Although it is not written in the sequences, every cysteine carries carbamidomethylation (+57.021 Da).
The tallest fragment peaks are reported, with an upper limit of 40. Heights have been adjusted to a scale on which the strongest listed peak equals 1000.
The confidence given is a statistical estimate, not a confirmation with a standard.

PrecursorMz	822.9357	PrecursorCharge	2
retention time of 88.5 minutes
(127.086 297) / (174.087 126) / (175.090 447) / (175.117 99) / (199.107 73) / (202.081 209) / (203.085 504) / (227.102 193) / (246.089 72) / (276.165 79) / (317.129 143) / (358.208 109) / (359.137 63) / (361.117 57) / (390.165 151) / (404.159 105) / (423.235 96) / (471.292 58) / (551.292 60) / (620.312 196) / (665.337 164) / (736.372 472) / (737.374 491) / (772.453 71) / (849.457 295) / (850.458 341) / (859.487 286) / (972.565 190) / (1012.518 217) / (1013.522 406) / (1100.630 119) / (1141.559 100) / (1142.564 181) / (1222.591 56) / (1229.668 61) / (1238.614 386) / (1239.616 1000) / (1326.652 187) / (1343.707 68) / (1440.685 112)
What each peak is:
175.090 a2
203.085 b2
358.208 y4
471.292 y5
772.453 y8
859.487 y9
972.565 y10
1100.630 y11
1229.668 y12
1343.707 y13
Sequences that fit: {"AMVNEQLSSTIIGGPK": "99%"}
PTMs: none | Theoretical neutral mass: 1643.8553 Da | Bonds covered: 9 of 15 | Taxon: Bacillus atrophaeus
Likely co-fragmented peptide: AMNSPEYIANQFTR [z=2] - y1 175.117, y2 276.165, b3 317.129, b4 404.159, y3 423.235, y4 551.292, y5 665.337, y6 736.372, y7 849.457, y8 1012.518, y9 1141.559, y10 1238.614

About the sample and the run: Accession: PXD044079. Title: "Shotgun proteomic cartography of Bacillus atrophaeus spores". The sample derives from Bacillus atrophaeus ATCC 9372. Experimental condition: strain: ATCC 9372; material: spores; extract: SDS-PAGE single band, trypsin digest. Proteins were subjected to digestion with trypsin. The data come from Q Exactive HF.